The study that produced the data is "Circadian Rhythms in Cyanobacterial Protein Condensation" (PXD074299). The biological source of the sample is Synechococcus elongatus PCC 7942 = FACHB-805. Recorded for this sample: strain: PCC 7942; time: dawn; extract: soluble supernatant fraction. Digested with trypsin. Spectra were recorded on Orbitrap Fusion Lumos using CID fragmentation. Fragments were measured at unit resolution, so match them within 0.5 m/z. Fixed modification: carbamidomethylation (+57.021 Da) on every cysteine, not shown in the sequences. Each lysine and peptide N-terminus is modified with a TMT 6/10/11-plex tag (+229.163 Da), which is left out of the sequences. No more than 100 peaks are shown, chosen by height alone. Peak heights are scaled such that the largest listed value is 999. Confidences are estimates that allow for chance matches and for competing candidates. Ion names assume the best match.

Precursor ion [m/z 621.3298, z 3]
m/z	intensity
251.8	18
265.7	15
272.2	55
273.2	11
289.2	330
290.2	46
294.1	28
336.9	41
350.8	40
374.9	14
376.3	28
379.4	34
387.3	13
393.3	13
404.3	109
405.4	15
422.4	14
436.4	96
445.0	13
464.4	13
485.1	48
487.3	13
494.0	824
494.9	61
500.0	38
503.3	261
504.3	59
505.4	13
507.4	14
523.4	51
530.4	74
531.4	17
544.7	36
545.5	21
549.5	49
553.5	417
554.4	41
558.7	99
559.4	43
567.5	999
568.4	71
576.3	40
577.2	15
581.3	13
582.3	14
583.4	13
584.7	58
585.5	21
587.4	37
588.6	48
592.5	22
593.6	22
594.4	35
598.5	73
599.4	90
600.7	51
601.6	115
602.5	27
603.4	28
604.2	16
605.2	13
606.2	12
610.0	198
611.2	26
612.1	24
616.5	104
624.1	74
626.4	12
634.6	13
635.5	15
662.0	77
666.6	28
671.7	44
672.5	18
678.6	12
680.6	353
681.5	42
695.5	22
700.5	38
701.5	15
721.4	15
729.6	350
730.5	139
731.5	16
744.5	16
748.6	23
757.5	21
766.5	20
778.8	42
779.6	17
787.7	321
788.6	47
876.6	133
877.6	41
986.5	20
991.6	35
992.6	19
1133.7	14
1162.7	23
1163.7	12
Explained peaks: 289.2 (y2+); 404.3 (y3+); 503.3 (y4+); 616.5 (y5+); 729.6 (y6+); 876.6 (y7+); 991.6 (y8+); 553.5 (y9++); 1162.7 (y10+); 530.4 (b2+); 587.4 (b3+); 700.5 (b4+); 757.5 (b5+); 436.4 (b6++); 494.0 (b7++); 567.5 (b8++); 680.6 (b10++); 787.7 (b12++); 272.2 (y2-NH3+); 599.4 (y5-NH3+); 559.4 (a3+); 558.7 (b8-H2O++ or b8-NH3++); 405.4 (y3+ isotope); 504.3 (y4+ isotope); 531.4 (b2+ isotope); 701.5 (b4+ isotope); 730.5 (y6+ isotope); 877.6 (y7+ isotope); 992.6 (y8+ isotope); 1163.7 (y10+ isotope)
Top hit: YHGLGNDFILVDNR
Confidence: almost certain
Competing matches: none
Elemental formula: C81[13C]4H129N22[15N]O24
Calculated monoisotopic mass: 1860.9685 Da
Mass error: -0.5 ppm
Share of listed intensity explained: 69%
Residues the ladder does not order: Y1-H2, N13-R14